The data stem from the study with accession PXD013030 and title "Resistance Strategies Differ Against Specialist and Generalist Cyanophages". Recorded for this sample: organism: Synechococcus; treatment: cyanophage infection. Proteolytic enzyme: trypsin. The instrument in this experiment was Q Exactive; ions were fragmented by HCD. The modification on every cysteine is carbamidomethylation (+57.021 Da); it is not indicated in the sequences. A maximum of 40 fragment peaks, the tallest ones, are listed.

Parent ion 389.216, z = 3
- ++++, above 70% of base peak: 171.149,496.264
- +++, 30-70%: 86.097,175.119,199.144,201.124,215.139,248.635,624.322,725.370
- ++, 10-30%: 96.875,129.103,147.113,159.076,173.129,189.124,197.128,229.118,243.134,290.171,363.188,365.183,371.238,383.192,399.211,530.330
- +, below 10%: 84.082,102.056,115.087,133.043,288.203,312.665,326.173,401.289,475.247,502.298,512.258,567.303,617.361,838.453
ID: VVEITGAPSHR (very strong)
Modifications: none
Chemical formula: C50H84N16O16
Theoretical neutral mass: 1164.6251 Da
Cleavages seen: 8 of 10
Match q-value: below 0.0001
Measured neutral mass: 1164.626 Da
Order not fixed by the main ion series: S9-H10
Peak annotations: 175.12 y1; 399.21 y3; 496.26 y4; 248.64 y4^2; 567.30 y5; 624.32 y6; 312.67 y6^2; 725.37 y7; 363.19 y7^2; 838.45 y8; 199.14 b2; 475.25 y9-H2O^2; 171.15 a2; 159.08 int(TG); 197.13 int(IT-H2O); 201.12 int(VE-CO); 215.14 int(IT); 229.12 int(VE); 243.13 int(EI); 86.10 immonium L/I; 102.06 immonium E